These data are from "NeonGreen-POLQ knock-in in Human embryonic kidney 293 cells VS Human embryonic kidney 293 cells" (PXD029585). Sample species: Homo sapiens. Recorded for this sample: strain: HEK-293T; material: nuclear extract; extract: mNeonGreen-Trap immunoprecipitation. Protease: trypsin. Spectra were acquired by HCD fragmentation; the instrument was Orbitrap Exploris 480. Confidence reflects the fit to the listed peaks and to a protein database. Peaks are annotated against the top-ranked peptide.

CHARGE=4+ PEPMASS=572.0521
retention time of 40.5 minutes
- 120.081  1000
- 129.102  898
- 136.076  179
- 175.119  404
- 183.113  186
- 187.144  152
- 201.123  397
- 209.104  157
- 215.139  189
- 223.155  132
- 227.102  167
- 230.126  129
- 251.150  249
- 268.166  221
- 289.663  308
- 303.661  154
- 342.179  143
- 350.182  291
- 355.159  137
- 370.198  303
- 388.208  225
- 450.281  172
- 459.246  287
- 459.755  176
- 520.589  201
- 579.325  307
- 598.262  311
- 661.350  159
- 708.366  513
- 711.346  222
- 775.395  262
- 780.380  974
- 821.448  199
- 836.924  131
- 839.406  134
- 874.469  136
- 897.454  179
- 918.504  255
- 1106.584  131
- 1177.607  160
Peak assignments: y13++ at 780.380, y13+++ at 520.589, y14++ at 836.924, y1-H2O at 129.102, a2 at 201.123
Proposed sequence: EVVATLLPSAKEQQKEEEEK (confidence 60%)
Neutral mass: 2284.179 Da
Likely also present: HLHAFANSLKPEQASPSAHSHATSPLEEFKR (6+, m/z 571.63): y1 at 175.119, b2 at 251.150, b3 at 388.208, y3 at 450.281, b4 at 459.246, y4 at 579.325, y5 at 708.366, y6 at 821.448, y7 at 918.504, y9 at 1106.584